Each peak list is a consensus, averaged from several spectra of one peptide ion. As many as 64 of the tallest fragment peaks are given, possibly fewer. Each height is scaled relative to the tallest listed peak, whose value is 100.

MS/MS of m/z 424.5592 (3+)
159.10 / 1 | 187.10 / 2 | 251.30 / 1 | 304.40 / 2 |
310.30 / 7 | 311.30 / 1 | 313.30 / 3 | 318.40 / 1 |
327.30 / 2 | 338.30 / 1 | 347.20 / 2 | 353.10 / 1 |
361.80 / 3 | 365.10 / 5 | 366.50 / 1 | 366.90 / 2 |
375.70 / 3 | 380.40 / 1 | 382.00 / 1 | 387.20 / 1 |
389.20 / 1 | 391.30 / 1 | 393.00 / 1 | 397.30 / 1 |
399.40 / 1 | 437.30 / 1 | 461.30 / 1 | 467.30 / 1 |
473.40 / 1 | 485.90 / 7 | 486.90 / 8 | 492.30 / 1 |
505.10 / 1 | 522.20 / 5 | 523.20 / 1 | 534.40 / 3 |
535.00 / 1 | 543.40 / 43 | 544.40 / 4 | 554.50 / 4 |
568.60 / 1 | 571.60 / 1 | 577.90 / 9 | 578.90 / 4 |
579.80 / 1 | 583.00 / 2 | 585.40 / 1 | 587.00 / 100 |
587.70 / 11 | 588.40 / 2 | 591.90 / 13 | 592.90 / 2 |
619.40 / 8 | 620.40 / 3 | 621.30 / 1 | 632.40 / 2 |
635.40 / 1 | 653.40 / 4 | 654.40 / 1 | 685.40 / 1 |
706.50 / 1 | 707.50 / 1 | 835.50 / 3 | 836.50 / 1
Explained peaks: 522.20: y4; 619.40: y5 +P; 310.30: y5^2; 835.50: y7 +ES; 486.90: y8^2 +H; 543.40: y9^2 +L; 587.00: y10^2 +S; 187.10: b2 +VS; 653.40: b6; 327.30: b6^2; 375.70: b7^2 +P; 534.40: y9-18^2; 577.90: y10-18^2; 366.90: b7-18^2; 554.50: b10-18^2; 523.20: y4 isotope; 620.40: y5 isotope; 654.40: b6 isotope; 836.50: y7 isotope
Interpretation: VSLHESPVFEK
Probability correct: 0.99
Modified residues: none; Molecular formula: C58H90N14O18; Share of listed intensity explained: 68%; Cleavages seen: 6 of 10; Organism: Escherichia coli

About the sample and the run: Source organism: Escherichia coli. MS/MS fragmentation: CID. The fragment scans are low resolution (about ±0.5 m/z).